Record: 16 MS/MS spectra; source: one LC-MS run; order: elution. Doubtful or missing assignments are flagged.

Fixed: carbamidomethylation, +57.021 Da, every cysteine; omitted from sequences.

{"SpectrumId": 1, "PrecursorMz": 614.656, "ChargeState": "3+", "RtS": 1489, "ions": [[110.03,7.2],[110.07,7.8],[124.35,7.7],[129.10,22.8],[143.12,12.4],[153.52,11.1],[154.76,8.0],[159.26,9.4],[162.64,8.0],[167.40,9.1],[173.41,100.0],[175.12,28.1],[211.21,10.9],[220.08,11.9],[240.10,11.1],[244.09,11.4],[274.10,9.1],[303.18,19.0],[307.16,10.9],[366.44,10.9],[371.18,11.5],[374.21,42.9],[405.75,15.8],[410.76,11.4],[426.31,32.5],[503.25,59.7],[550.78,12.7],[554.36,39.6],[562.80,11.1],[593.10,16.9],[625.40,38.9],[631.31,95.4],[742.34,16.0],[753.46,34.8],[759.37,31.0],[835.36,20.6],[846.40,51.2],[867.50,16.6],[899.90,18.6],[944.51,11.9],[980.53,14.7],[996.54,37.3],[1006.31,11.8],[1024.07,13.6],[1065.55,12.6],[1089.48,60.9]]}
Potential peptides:
  LK[Methyl]AVQAQGGESQQEAQR (confidence 0.85)
Molecular formula: C75H128N26O28
Cleavages seen: 13 of 16
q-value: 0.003
Peak annotations:
175.12 → y1+
303.18 → y2+
374.21 → y3+
503.25 → y4+
631.31 → y5+
759.37 → y6+
846.40 → y7+
1089.48 → y10+
426.31 → b4+
554.36 → b5+
625.40 → b6+
753.46 → b7+
405.75 → b8++
867.50 → b9+
996.54 → b10+
307.16 → y5-H2O++
742.34 → y6-NH3+
371.18 → y6-H2O++
244.09 → internal-GGE
274.10 → internal-GES

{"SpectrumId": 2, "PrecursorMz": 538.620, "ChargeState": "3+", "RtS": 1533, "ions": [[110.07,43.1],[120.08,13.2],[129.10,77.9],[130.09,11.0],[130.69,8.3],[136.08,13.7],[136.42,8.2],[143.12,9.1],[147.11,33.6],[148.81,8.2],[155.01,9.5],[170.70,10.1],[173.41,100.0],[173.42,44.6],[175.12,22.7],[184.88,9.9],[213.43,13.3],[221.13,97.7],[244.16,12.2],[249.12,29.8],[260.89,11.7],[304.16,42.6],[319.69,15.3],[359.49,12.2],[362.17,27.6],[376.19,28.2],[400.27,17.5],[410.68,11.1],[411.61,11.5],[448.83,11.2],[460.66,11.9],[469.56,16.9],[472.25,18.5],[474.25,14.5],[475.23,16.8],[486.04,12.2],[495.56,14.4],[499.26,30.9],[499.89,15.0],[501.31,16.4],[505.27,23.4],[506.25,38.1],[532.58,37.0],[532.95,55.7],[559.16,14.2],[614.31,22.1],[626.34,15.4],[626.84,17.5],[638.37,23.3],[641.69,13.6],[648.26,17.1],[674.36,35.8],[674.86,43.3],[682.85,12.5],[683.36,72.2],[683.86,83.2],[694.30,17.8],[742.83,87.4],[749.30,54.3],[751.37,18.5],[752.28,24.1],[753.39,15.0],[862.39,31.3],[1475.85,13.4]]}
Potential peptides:
  TFNLEKQN[Deamidated]HTPRK (confidence 0.98)
Molecular formula: C70H112N22O22
Cleavages seen: 8 of 12
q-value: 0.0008
Peak annotations:
147.11 → y1+
400.27 → y3+
501.31 → y4+
638.37 → y5+
319.69 → y5++
753.39 → y6+
505.27 → y8++
626.34 → y10++
683.36 → y11++
249.12 → b2+
129.10 → y1-H2O+
130.09 → y1-NH3+
674.36 → y11-H2O++
674.86 → y11-NH3++
221.13 → a2+
532.95 → parent-NH3+++
110.07 → H immonium
120.08 → F immonium
626.84 → y10++ 13C
683.86 → y11++ 13C

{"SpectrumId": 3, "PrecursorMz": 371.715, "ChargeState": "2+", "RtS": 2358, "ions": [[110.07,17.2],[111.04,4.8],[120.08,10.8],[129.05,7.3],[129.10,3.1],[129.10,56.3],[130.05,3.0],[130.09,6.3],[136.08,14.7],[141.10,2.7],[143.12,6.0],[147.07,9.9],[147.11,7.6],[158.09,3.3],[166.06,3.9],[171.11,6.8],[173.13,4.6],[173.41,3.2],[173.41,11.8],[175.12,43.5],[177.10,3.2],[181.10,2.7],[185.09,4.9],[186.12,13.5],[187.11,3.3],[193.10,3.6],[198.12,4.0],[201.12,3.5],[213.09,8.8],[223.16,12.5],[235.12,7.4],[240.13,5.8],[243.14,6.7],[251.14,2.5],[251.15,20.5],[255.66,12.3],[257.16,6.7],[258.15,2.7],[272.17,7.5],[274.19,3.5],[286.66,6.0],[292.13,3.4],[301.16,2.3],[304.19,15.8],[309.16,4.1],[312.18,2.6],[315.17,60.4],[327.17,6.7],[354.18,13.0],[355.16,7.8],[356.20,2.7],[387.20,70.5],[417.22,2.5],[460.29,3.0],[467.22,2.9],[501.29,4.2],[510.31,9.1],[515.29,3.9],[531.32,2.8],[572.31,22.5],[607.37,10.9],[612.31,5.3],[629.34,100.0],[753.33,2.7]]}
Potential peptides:
  IGGKPDR (confidence 0.98)
Molecular formula: C31H55N11O10
Cleavages seen: 5 of 6
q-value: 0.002
Peak annotations:
175.12 → y1+
387.20 → y3+
515.29 → y4+
258.15 → y4++
572.31 → y5+
286.66 → y5++
629.34 → y6+
315.17 → y6++
171.11 → b2+
158.09 → y1-NH3+
612.31 → y6-NH3+
143.12 → a2+
185.09 → internal-PD-CO
186.12 → internal-GK
213.09 → internal-PD
243.14 → internal-GGK

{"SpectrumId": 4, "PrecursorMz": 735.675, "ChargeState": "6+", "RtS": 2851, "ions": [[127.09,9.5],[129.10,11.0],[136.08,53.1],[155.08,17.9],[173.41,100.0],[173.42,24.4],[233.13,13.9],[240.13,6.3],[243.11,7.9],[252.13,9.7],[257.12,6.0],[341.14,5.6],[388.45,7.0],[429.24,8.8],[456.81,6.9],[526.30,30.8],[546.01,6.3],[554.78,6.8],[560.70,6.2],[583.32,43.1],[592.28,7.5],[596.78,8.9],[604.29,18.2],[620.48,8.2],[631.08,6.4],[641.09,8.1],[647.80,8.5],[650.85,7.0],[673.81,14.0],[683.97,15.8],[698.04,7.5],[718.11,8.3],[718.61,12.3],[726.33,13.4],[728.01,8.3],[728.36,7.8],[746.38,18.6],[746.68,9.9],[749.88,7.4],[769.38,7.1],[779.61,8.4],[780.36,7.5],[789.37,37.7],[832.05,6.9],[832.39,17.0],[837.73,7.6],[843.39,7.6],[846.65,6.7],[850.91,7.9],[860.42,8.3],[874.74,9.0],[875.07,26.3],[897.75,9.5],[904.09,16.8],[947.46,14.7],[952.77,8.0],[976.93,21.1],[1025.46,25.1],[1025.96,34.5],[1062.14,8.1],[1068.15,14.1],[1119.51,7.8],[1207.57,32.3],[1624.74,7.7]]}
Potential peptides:
  KQPHGGQQKPSYGSGYQSHQGQQQSYN[Deamidated]QSPYSNYGPPQGK (confidence 0.45)
  KQPHGGQQKPSYGSGYQSHQGQQQSYNQ[Deamidated]SPYSNYGPPQGK (confidence 0.10)
  KQPHGGQQKPSYGSGYQSHQGQQQ[Deamidated]SYNQSPYSNYGPPQGK (confidence 0.05)
  KQPHGGQQKPSYGSGYQSHQGQQ[Deamidated]QSYNQSPYSNYGPPQGK (confidence 0.05)
The site of the modification is ambiguous.
Peak annotations for the first candidate:
429.24 → y4+
526.30 → y5+
583.32 → y6+
746.38 → y7+
860.42 → y8+
947.46 → y9+
1207.57 → y11+
604.29 → y11++
647.80 → y12++
769.38 → b15++
850.91 → b16++
1119.51 → b21++
746.68 → b21+++
789.37 → b22+++
832.05 → b23+++
874.74 → b24+++
1068.15 → b29+++
129.10 → y1-H2O+
843.39 → y8-NH3+
240.13 → b2-NH3+
243.11 → internal-GGQ
252.13 → internal-GPP
136.08 → Y immonium
832.39 → b23+++ 13C
875.07 → b24+++ 13C

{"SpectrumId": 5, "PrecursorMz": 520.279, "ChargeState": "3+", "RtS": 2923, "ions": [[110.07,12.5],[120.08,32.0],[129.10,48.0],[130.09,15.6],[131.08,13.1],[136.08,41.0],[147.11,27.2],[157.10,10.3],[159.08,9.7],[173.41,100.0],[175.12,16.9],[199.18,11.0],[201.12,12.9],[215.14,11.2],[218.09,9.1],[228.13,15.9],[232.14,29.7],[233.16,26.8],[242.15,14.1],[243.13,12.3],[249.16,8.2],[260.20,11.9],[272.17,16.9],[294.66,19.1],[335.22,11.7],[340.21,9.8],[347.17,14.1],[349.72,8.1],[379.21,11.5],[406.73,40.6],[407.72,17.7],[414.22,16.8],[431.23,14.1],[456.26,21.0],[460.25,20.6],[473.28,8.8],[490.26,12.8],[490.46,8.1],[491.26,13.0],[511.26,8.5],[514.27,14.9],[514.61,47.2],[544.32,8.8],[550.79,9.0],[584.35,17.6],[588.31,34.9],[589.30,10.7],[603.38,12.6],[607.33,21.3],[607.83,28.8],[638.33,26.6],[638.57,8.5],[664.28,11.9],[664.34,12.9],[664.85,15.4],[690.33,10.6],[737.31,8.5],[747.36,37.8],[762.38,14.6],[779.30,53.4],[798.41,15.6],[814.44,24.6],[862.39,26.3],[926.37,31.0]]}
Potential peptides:
  RALDKLDGTEIN[Deamidated]GR (confidence 0.99)
Molecular formula: C64H111N21O24
Cleavages seen: 8 of 13
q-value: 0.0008
Peak annotations:
175.12 → y1+
232.14 → y2+
347.17 → y3+
460.25 → y4+
747.36 → y7+
862.39 → y8+
456.26 → b4+
584.35 → b5+
406.73 → b7++
664.34 → b12++
340.21 → b6-H2O++
514.27 → parent-H2O+++
664.85 → b12++ 13C

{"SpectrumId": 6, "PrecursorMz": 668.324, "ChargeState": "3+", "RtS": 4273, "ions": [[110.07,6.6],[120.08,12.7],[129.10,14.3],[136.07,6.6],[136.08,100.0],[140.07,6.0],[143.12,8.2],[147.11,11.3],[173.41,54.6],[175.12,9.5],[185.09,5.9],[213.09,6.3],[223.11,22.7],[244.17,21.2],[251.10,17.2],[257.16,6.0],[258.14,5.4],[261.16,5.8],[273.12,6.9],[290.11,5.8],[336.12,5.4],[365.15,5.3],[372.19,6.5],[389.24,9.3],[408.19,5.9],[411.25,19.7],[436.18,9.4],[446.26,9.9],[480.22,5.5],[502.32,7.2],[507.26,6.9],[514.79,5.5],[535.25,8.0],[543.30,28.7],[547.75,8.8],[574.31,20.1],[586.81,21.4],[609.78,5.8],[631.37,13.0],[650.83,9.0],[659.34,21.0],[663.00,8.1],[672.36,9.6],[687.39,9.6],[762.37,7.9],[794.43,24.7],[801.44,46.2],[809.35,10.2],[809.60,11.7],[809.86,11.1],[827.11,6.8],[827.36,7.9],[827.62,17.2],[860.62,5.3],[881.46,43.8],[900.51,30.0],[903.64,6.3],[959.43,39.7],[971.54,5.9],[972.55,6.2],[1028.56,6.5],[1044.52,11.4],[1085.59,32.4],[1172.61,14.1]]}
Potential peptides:
  TTK[Methyl]TPEDGDYSYEIIEK (confidence 0.85)
Molecular formula: C88H135N19O34
Cleavages seen: 9 of 16
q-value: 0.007
Peak annotations:
147.11 → y1+
389.24 → y3+
502.32 → y4+
631.37 → y5+
794.43 → y6+
881.46 → y7+
1044.52 → y8+
446.26 → b4+
672.36 → b6+
959.43 → b9+
480.22 → b9++
129.10 → y1-H2O+
258.14 → y2-H2O+
185.09 → b2-H2O+
336.12 → internal-GDY
136.08 → Y immonium

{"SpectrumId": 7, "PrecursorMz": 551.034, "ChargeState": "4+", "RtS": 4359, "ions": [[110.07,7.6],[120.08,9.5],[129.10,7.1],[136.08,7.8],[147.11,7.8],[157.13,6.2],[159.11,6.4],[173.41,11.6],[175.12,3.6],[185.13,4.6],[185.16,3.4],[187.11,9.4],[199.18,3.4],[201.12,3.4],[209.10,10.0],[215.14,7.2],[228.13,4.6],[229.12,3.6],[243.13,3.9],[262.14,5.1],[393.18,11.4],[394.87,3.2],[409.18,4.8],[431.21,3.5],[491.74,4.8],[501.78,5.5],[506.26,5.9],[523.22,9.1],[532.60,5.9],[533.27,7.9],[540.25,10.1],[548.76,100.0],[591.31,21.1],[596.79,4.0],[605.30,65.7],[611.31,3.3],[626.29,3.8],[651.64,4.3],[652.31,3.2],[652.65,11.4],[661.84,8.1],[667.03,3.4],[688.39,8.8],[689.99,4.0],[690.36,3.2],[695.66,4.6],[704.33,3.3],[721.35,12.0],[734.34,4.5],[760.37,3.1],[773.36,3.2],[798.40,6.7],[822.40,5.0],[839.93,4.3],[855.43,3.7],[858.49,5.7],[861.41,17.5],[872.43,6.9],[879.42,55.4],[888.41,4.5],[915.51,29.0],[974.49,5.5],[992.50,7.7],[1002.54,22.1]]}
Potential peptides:
  HAAENPGK[Methyl]YNILGTNTIMDK (confidence 0.85)
Molecular formula: C95H153N27O31S
Cleavages seen: 13 of 19
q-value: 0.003
Peak annotations:
147.11 → y1+
262.14 → y2+
393.18 → y3+
506.26 → y4+
721.35 → y6+
822.40 → y7+
879.42 → y8+
992.50 → y9+
209.10 → b2+
409.18 → b4+
523.22 → b5+
491.74 → b9++
548.76 → b10++
605.30 → b11++
661.84 → b12++
690.36 → b13++
129.10 → y1-H2O+
704.33 → y6-NH3+
861.41 → y8-H2O+
431.21 → y8-H2O++
974.49 → y9-H2O+
540.25 → b10-NH3++
596.79 → b11-NH3++
215.14 → internal-TI
228.13 → internal-NI
110.07 → H immonium
136.08 → Y immonium

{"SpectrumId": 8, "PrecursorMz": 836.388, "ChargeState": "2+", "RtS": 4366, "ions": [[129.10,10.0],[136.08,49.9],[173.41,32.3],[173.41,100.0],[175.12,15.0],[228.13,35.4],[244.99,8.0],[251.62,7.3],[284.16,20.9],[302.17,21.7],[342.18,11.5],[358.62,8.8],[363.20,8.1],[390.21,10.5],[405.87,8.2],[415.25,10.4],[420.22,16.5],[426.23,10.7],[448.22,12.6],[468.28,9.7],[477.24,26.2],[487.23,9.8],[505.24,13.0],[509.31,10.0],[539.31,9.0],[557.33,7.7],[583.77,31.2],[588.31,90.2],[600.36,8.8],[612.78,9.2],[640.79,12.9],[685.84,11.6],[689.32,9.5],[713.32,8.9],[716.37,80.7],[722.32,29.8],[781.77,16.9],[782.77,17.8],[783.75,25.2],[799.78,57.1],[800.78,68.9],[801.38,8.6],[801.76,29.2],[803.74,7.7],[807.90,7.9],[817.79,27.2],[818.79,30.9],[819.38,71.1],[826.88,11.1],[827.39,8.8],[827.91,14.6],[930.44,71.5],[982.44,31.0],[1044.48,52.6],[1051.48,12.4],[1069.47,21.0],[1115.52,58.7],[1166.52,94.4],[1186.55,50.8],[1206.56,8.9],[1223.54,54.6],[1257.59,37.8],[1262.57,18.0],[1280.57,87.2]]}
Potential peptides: unassigned

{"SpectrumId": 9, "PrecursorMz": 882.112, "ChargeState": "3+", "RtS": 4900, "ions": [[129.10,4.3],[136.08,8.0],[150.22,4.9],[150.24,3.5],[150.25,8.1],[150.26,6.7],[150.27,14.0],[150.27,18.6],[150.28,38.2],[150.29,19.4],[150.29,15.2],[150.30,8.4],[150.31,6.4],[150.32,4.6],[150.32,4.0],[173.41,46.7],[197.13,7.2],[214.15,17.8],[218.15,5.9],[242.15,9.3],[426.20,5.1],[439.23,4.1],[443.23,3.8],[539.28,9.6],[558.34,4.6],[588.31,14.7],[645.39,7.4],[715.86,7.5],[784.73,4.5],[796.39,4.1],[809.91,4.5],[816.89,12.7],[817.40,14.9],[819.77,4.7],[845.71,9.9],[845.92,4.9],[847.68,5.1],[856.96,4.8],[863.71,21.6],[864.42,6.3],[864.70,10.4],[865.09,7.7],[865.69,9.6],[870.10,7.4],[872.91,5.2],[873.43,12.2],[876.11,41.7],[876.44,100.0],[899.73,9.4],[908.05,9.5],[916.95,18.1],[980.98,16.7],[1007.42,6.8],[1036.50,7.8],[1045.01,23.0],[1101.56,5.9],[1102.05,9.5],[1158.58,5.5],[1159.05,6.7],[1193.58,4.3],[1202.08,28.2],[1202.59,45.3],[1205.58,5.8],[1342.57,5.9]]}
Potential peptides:
  QISNLQQSISDAEQRGEN[Deamidated]ALKDAK (confidence 0.75)
  QISNLQQSISDAEQ[Deamidated]RGENALKDAK (confidence 0.10)
The site of the modification is ambiguous.
Peak annotations for the first candidate:
218.15 → y2+
645.39 → y6+
715.86 → y13++
816.89 → y15++
873.43 → y16++
916.95 → y17++
980.98 → y18++
1045.01 → y19++
1101.56 → y20++
1158.58 → y21++
1202.08 → y22++
242.15 → b2+
443.23 → b4+
129.10 → y1-H2O+
864.42 → y16-H2O++
1036.50 → y19-NH3++
1193.58 → y22-NH3++
426.20 → b4-NH3+
539.28 → b5-NH3+
1205.58 → b22-NH3++
214.15 → a2+
876.11 → parent-H2O+++
876.44 → parent-NH3+++
817.40 → y15++ 13C
1202.59 → y22++ 13C

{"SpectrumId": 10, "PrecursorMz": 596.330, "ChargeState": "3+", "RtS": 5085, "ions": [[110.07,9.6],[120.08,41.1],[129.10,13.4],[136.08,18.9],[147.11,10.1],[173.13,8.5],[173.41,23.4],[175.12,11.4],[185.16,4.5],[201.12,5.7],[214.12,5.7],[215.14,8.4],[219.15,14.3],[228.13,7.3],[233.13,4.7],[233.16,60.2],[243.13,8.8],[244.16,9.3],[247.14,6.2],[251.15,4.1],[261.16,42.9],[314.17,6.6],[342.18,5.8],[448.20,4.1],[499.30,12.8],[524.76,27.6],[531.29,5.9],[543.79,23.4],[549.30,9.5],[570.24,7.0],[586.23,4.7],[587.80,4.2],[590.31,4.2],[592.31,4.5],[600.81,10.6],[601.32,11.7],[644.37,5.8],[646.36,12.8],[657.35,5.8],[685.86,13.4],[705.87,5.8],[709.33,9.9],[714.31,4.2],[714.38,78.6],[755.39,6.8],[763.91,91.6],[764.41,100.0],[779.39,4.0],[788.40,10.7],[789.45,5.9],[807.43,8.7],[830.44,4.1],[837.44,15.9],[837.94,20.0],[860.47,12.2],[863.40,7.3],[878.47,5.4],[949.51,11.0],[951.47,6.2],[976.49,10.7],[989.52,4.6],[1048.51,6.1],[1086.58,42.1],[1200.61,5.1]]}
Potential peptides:
  IFVGGLNPEATEEK[Methyl]IR (confidence 0.65)
  IFVGGLNPEATEE[Methyl]KIR (confidence 0.10)
  IFVGGLNPEATE[Methyl]EKIR (confidence 0.10)
The site of the modification is ambiguous.
Peak annotations for the first candidate:
175.12 → y1+
789.45 → y6+
860.47 → y7+
989.52 → y8+
1086.58 → y9+
543.79 → y9++
1200.61 → y10+
600.81 → y10++
657.35 → y11++
685.86 → y12++
714.38 → y13++
763.91 → y14++
837.44 → y15++
261.16 → b2+
705.87 → y13-NH3++
755.39 → y14-NH3++
233.16 → a2+
214.12 → internal-VGG
219.15 → internal-FV-CO
228.13 → internal-LN
247.14 → internal-FV
342.18 → internal-GGLN
120.08 → F immonium
601.32 → y10++ 13C
764.41 → y14++ 13C
837.94 → y15++ 13C

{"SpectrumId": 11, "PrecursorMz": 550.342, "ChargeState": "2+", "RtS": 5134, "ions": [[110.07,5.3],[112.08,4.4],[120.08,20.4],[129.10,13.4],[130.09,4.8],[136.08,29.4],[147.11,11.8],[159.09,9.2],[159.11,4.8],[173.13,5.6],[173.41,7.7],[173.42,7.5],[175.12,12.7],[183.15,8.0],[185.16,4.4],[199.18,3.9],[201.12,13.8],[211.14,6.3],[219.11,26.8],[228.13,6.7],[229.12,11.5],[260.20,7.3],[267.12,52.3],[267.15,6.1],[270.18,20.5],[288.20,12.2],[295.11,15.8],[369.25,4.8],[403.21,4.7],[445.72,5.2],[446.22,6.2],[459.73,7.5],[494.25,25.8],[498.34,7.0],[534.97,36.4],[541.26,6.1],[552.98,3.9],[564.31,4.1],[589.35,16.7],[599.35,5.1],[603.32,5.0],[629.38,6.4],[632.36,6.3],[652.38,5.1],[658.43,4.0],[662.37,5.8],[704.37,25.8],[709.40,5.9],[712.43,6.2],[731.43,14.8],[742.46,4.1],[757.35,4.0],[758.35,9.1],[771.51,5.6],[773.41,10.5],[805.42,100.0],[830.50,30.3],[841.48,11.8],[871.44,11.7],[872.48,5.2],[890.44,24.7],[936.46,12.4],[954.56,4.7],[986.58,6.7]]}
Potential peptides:
  LK[Formyl]VVDVIGTK (confidence 0.40)
Peak annotations:
147.11 → y1+
632.36 → y6+
731.43 → y7+
830.50 → y8+
986.58 → y9+
270.18 → b2+
369.25 → b3+
129.10 → y1-H2O+
130.09 → y1-NH3+

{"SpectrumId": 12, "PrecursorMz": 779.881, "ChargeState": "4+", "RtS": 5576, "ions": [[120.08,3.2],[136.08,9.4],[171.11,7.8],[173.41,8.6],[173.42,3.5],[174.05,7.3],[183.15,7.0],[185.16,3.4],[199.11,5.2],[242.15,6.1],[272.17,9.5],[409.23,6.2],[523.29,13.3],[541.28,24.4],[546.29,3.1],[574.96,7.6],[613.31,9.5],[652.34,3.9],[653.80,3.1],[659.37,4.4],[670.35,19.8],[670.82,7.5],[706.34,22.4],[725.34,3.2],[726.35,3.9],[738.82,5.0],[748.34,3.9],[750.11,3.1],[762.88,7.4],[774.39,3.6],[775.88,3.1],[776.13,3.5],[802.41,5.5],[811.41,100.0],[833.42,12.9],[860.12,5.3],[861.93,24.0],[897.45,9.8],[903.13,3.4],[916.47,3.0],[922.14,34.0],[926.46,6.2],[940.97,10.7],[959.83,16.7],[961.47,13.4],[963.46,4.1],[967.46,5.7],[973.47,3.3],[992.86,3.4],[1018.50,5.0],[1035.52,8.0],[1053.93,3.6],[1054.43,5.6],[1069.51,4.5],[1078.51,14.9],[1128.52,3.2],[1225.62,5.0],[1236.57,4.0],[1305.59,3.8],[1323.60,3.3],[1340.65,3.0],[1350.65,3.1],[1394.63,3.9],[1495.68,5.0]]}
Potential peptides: no confident match

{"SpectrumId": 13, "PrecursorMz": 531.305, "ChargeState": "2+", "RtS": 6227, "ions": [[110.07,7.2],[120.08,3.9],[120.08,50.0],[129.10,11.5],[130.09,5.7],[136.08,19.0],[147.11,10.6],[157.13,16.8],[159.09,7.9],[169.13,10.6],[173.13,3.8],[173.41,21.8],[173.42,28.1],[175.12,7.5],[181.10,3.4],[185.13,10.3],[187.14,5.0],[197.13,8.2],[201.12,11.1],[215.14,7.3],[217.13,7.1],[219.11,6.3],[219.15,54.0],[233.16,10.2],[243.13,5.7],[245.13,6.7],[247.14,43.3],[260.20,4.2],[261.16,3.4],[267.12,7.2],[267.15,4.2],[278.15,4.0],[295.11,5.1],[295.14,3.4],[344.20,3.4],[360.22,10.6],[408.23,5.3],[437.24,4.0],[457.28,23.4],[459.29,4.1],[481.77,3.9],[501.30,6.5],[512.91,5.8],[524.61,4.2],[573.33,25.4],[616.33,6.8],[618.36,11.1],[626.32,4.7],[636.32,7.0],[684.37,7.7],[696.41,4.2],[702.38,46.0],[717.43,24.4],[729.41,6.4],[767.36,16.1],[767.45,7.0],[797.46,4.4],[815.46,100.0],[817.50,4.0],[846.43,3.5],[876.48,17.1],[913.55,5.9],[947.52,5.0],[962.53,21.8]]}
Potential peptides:
  LAFLDPISGK picked at isotope +1 (confidence 0.80)
Peak annotations:
147.11 → y1+
501.30 → y5+
616.33 → y6+
729.41 → y7+
876.48 → y8+
947.52 → y9+
185.13 → b2+
129.10 → y1-H2O+
130.09 → y1-NH3+
157.13 → a2+
120.08 → F immonium

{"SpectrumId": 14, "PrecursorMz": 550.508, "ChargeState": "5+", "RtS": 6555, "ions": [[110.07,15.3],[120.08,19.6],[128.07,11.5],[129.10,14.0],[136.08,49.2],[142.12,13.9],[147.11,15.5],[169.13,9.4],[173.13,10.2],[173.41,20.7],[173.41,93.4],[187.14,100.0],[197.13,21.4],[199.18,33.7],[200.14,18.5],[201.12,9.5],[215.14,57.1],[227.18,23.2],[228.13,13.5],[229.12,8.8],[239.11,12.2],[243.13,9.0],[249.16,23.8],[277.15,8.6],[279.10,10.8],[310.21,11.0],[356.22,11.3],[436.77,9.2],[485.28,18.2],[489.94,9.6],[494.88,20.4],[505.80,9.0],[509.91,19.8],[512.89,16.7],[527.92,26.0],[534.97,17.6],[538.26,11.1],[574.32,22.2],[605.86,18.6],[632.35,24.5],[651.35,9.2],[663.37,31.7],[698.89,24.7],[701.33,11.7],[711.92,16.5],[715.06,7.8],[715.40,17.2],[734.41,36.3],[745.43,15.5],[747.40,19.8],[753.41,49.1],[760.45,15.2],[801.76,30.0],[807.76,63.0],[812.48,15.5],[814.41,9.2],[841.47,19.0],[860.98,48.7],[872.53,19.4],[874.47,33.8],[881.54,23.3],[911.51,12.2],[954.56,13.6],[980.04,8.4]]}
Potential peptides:
  LTLYDIAHTPGVAADLSHIETK[Methyl]AAVK (confidence 0.70)
  LTLYDIAHTPGVAADLSHIE[Methyl]TKAAVK (confidence 0.10)
The site of the modification is ambiguous.
Peak annotations for the first candidate:
147.11 → y1+
760.45 → y7+
505.80 → y9++
605.86 → y11++
663.37 → y12++
698.89 → y13++
734.41 → y14++
489.94 → y14+++
860.98 → y17++
574.32 → y17+++
911.51 → y18++
980.04 → y19++
715.06 → y21+++
753.41 → y22+++
807.76 → y23+++
215.14 → b2+
129.10 → y1-H2O+
197.13 → b2-H2O+
310.21 → b3-H2O+
187.14 → a2+
173.13 → internal-LS-CO
201.12 → internal-LS
228.13 → internal-GVA
229.12 → internal-DI
239.11 → internal-HT
243.13 → internal-IE
249.16 → internal-LY-CO
277.15 → internal-LY
279.10 → internal-YD
110.07 → H immonium
136.08 → Y immonium
715.40 → y21+++ 13C

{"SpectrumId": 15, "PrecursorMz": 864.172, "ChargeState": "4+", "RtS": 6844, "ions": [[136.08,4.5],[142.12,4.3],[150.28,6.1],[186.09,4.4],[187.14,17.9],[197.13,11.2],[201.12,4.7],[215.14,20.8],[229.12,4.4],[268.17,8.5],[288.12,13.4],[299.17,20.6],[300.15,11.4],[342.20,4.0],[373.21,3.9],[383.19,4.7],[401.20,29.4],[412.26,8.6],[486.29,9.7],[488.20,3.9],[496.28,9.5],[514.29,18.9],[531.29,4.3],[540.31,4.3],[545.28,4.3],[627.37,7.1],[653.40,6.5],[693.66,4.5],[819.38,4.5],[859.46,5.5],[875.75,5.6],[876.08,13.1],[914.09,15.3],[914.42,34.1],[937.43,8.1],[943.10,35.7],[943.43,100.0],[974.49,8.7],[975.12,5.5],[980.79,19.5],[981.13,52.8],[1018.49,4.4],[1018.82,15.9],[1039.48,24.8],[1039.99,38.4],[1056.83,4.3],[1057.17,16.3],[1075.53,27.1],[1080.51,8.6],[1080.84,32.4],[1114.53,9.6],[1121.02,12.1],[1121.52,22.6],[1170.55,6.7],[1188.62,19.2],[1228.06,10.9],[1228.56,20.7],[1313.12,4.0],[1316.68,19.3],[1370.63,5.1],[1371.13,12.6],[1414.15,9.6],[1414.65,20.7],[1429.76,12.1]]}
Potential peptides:
  ITADLLSN[Deamidated]GIDVYPQKEFDEDSEDRLVNEK (confidence 0.90)
Molecular formula: C149H233N37O57
Cleavages seen: 12 of 29
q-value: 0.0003
Peak annotations:
545.28 → y9++
1039.48 → y17++
1121.02 → y18++
1170.55 → y19++
1228.06 → y20++
1313.12 → y22++
875.75 → y22+++
1370.63 → y23++
914.09 → y23+++
1414.15 → y24++
943.10 → y24+++
980.79 → y25+++
1018.49 → y26+++
1056.83 → y27+++
1080.51 → y28+++
215.14 → b2+
401.20 → b4+
514.29 → b5+
627.37 → b6+
197.13 → b2-H2O+
268.17 → b3-H2O+
383.19 → b4-H2O+
496.28 → b5-H2O+
187.14 → a2+
373.21 → a4+
486.29 → a5+
288.12 → internal-TAD
300.15 → internal-ADL
342.20 → internal-DLL
136.08 → Y immonium
876.08 → y22+++ 13C
914.42 → y23+++ 13C
943.43 → y24+++ 13C
981.13 → y25+++ 13C
1039.99 → y17++ 13C
1121.52 → y18++ 13C
1228.56 → y20++ 13C
1371.13 → y23++ 13C
1414.65 → y24++ 13C

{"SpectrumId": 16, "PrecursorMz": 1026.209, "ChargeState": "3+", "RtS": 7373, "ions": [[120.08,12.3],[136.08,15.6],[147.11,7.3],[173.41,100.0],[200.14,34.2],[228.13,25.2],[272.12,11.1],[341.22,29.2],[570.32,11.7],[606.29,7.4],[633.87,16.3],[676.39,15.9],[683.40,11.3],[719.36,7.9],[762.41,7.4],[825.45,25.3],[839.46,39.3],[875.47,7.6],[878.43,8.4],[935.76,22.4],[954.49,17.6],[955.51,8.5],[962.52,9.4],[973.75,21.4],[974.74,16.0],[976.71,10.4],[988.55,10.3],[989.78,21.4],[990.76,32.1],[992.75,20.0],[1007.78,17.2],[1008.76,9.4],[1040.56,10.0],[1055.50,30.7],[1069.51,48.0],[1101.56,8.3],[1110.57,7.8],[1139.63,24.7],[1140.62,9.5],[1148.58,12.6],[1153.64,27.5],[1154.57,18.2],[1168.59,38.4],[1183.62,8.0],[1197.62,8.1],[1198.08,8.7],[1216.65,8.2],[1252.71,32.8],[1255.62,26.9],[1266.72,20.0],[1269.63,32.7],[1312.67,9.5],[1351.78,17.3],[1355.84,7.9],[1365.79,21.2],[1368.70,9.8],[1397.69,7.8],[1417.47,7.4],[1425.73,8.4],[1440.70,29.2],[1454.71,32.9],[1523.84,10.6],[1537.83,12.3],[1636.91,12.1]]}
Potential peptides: no peptide assigned

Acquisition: The analysed material came from Homo sapiens. For digestion, trypsin was used. Fragmentation: HCD; instrument: Orbitrap Fusion.